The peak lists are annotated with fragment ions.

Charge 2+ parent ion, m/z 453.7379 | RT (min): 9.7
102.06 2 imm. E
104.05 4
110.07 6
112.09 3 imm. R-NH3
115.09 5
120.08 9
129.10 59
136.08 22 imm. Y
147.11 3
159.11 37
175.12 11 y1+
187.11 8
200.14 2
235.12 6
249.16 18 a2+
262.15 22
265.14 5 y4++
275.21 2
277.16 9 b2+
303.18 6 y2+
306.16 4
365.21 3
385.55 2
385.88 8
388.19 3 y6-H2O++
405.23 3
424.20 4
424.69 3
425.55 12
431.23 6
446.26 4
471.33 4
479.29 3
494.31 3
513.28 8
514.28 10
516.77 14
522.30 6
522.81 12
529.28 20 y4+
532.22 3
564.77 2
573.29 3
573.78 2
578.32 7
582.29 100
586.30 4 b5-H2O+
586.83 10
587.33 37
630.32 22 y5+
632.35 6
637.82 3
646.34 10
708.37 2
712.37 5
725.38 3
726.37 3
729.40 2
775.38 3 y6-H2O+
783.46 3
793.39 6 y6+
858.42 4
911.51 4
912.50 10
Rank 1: LYTPEQR - high, 99%
Molecular formula: C40H63N11O13
Precursor mass error: +0.6 ppm
Explained intensity: 21%
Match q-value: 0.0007
From protein: Bacterial sugar transferase (DEACI_0247, A0A8S0WVI6)
Residues whose order the peaks leave open: P4-E5

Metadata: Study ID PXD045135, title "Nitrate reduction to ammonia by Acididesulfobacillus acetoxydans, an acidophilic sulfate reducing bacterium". The sample under study is from Acididesulfobacillus acetoxydans. Recorded for this sample: strain: DSM 29876; material: cells; medium: anoxic basal medium with glycerol and yeast extract; time: mid-exponential phase; treatment: sulfate as electron acceptor (20 mM sulfate). Proteins were digested with trypsin. The instrument in this experiment was Orbitrap Exploris 480; ions were fragmented by HCD.